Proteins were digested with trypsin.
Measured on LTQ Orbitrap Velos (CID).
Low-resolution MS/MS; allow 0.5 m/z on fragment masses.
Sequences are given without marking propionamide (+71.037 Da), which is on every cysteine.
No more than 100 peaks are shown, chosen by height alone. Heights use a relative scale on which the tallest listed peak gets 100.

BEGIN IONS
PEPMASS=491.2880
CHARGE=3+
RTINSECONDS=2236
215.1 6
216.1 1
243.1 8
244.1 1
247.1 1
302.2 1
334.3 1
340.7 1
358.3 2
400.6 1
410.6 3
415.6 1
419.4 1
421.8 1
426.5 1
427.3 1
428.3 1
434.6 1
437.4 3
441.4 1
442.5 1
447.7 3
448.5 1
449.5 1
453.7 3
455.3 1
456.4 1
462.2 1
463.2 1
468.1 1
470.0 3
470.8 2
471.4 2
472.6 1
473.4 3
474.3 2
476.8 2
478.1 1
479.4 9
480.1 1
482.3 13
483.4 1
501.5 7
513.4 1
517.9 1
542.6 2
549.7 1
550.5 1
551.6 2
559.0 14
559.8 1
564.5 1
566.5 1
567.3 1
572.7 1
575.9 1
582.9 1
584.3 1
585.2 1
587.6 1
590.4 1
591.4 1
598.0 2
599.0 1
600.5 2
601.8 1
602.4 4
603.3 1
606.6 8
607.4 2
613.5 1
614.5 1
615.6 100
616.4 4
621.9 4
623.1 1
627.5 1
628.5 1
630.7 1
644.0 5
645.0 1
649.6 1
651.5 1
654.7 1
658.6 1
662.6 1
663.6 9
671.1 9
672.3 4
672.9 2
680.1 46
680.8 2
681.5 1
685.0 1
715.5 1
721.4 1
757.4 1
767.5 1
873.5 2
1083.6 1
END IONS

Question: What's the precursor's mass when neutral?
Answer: By the relation M = (m/z − 1.00728) × 3, M is 1470.842 Da.

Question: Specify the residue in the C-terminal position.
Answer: It is lysine (K).

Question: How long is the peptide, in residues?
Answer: The peptide has 13 residues.

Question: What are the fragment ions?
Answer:
602.4: y5
437.4: y8(2+)
501.5: y9(2+)
559.0: y10(2+)
615.6: y11(2+)
410.6: y11(3+)
680.1: y12(2+)
453.7: y12(3+)
243.1: b2
542.6: b10(2+)
663.6: b12(2+)
606.6: y11-H2O(2+)
671.1: y12-H2O(2+)
215.1: a2
603.3: y5 iso1

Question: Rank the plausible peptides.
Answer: IEIDKSAIGRLEK [confident, 99%]

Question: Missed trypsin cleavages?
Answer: 2; cleavage was missed after K5 and R10.

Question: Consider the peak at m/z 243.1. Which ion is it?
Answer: At m/z 243.1 the ion is b2, which denotes the first 2 residues (IE), charge 1+.

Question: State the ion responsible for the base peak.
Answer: That peak, m/z 615.6, is y11(2+): the last 11 residues (IDKSAIGRLEK), charge 2+.